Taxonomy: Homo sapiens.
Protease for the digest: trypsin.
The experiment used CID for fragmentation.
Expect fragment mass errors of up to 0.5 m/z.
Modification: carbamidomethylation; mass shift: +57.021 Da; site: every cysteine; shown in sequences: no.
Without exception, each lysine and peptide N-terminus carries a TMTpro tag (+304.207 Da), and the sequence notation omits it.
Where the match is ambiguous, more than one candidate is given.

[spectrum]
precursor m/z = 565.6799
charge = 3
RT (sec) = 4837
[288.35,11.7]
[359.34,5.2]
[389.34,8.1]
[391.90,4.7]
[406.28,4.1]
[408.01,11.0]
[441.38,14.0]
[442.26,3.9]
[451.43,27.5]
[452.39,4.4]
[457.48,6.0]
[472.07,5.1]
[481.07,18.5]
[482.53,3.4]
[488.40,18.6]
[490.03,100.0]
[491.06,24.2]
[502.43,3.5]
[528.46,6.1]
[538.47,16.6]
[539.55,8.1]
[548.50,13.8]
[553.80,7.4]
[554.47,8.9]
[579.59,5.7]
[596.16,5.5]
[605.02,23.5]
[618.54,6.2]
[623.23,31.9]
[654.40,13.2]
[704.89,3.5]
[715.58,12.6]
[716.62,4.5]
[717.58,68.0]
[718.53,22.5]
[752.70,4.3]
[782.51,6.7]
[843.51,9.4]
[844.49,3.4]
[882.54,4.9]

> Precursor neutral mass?
First m/z − 1.00728, then × 3: 1694.018 Da.

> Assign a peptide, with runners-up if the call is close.
SLLVPVDESK
Reliability: confident, 99%

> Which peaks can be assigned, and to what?
451.43 = y1 | 538.47 = y2 | 782.51 = y4 | 391.90 = y4++ | 441.38 = y5++ | 490.03 = y6++ | 596.16 = y8++ | 618.54 = b3 | 717.58 = b4 | 408.01 = b5++ | 457.48 = b6++ | 579.59 = b8++ | 623.23 = b9++ | 481.07 = y6-H2O++ | 488.40 = b2-NH3 | 452.39 = y1 iso1 | 718.53 = b4 iso1

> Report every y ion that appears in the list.
y1, y2, y4, y5, y6 and y8.

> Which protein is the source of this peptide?
E3 ubiquitin-protein ligase MYCBP2 (MYCBP2, O75592), residues 2547 to 2556.

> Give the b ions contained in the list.
b3, b4, b5, b6, b8 and b9.

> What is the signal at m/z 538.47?
The peak at m/z 538.47 comes from y2, that is, the last 2 residues (SK), charge 1+.